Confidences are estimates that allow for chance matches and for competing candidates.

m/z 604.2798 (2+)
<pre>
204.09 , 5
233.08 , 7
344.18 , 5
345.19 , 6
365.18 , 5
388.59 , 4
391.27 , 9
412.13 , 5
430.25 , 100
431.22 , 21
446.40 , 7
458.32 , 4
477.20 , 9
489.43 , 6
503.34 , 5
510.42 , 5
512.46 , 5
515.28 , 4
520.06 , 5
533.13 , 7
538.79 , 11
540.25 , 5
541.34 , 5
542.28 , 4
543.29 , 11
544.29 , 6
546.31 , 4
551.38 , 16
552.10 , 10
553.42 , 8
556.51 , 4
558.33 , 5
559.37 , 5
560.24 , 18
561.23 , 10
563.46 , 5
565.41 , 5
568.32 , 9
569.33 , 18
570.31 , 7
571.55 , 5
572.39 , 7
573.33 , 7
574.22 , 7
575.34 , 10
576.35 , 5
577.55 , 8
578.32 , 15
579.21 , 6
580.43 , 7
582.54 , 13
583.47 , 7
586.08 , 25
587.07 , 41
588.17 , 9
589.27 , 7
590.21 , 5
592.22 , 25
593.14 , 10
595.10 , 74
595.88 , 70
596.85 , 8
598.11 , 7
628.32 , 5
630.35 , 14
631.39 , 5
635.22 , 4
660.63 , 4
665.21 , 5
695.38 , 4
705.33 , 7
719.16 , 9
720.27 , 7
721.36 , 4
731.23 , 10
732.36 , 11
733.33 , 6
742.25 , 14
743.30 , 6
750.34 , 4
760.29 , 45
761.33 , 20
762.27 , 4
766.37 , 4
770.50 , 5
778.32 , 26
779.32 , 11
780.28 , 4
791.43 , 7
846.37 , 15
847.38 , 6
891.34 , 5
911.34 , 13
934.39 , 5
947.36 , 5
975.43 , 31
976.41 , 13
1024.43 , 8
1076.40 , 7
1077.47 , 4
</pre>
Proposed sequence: MTEDTSIPEGK (prob. 99%)
Bonds covered: 8 of 10
Observed mass: 1206.545 Da
What each peak is: y2 204.09; b2 233.08; b3-H2O 344.18; y4 430.25; y4 M+1 431.22; b4 477.20; y10++ 538.79; y5 543.29; b5-H2O 560.24; b5 578.32; b5 M+1 579.21; prec-H2O++ 595.10; y6 630.35; y6 M+1 631.39; b6 665.21; a7 750.34; b7-H2O 760.29; b7-H2O M+1 761.33; b7 778.32; b7 M+1 779.32; y8 846.37; y9 975.43; y9 M+1 976.41

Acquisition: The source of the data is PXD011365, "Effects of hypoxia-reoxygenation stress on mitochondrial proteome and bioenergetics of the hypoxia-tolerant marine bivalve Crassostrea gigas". The sample was obtained from Magallana gigas. Conditions of this sample: material: gill mitochondria; extract: phosphoprotein-enriched mitochondrial proteins. Protease used: trypsin. These are CID spectra. The fragment scans are low resolution (about ±0.5 m/z).